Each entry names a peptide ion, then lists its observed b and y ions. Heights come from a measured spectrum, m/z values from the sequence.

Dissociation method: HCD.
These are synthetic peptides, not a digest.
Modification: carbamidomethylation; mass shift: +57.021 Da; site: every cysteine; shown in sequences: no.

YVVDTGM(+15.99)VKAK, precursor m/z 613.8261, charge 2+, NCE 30
m/z 147.11, intensità 13 [y1]
m/z 263.14, intensità 78 [b2]
m/z 346.24, intensità 5 [y3]
m/z 362.21, intensità 6 [b3]
m/z 375.71, intensità 6 [y7^2]
m/z 433.23, intensità 6 [y8^2]
m/z 445.31, intensità 3 [y4]
m/z 477.23, intensità 3 [b4]
m/z 482.76, intensità 41 [y9^2]
m/z 532.29, intensità 12 [y10^2]
m/z 540.77, intensità 1 [b10^2]
m/z 592.35, intensità 2 [y5]
m/z 649.37, intensità 14 [y6]
m/z 750.42, intensità 29 [y7]
m/z 782.34, intensità 1 [b7]
m/z 865.44, intensità 57 [y8]
m/z 964.51, intensità 100 [y9]
m/z 1063.58, intensità 5 [y10]

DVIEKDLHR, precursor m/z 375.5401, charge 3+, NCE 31
m/z 156.59, intensità 11 [y2^2]
m/z 175.12, intensità 51 [y1]
m/z 213.13, intensità 18 [y3^2]
m/z 215.10, intensità 28 [b2]
m/z 312.18, intensità 47 [y2]
m/z 334.70, intensità 51 [y5^2]
m/z 399.22, intensità 44 [y6^2]
m/z 425.26, intensità 62 [y3]
m/z 455.76, intensità 73 [y7^2]
m/z 540.29, intensità 100 [y4]
m/z 668.38, intensità 93 [y5]
m/z 700.35, intensità 4 [b6]
m/z 797.43, intensità 55 [y6]

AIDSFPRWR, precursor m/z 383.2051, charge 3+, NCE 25
m/z 175.12, intensità 1 [y1]
m/z 185.13, intensità 4 [b2]
m/z 307.68, intensità 2 [y4^2]
m/z 424.73, intensità 27 [y6^2]
m/z 482.24, intensità 100 [y7^2]
m/z 538.79, intensità 12 [y8^2]

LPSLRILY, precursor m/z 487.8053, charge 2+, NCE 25
m/z 182.08, intensità 6 [y1]
m/z 211.14, intensità 7 [b2]
m/z 295.17, intensità 2 [y2]
m/z 340.73, intensità 6 [b6^2]
m/z 397.27, intensità 7 [b7^2]
m/z 431.26, intensità 100 [y7^2]
m/z 564.35, intensità 2 [y4]
m/z 567.36, intensità 1 [b5]
m/z 677.43, intensità 2 [y5]
m/z 680.45, intensità 4 [b6]
m/z 764.47, intensità 21 [y6]
m/z 793.53, intensità 4 [b7]
m/z 861.52, intensità 14 [y7]

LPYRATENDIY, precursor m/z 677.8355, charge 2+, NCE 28
m/z 182.08, intensità 15 [y1]
m/z 211.14, intensità 3 [b2]
m/z 295.17, intensità 6 [y2]
m/z 416.22, intensità 1 [b7^2]
m/z 473.24, intensità 2 [b8^2]
m/z 530.31, intensità 2 [b4]
m/z 530.76, intensità 100 [b9^2]
m/z 587.30, intensità 4 [b10^2]
m/z 601.35, intensità 1 [b5]
m/z 621.29, intensità 2 [y10^2]
m/z 702.39, intensità 2 [b6]
m/z 831.44, intensità 3 [b7]
m/z 945.48, intensità 3 [b8]
m/z 1060.51, intensità 50 [b9]
m/z 1144.53, intensità 2 [y9]
m/z 1173.59, intensità 7 [b10]
m/z 1241.58, intensità 2 [y10]

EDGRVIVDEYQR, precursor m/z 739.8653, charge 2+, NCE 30
m/z 175.12, intensità 9 [y1]
m/z 458.20, intensità 3 [b4]
m/z 466.24, intensità 6 [y3]
m/z 595.28, intensità 20 [y4]
m/z 617.83, intensità 100 [y10^2]
m/z 670.35, intensità 2 [b6]
m/z 675.34, intensità 9 [y11^2]
m/z 710.31, intensità 4 [y5]
m/z 769.42, intensità 3 [b7]
m/z 809.38, intensità 5 [y6]
m/z 884.45, intensità 14 [b8]
m/z 922.46, intensità 5 [y7]
m/z 1013.49, intensità 6 [b9]
m/z 1021.53, intensità 6 [y8]
m/z 1176.55, intensità 2 [b10]
m/z 1304.61, intensità 3 [b11]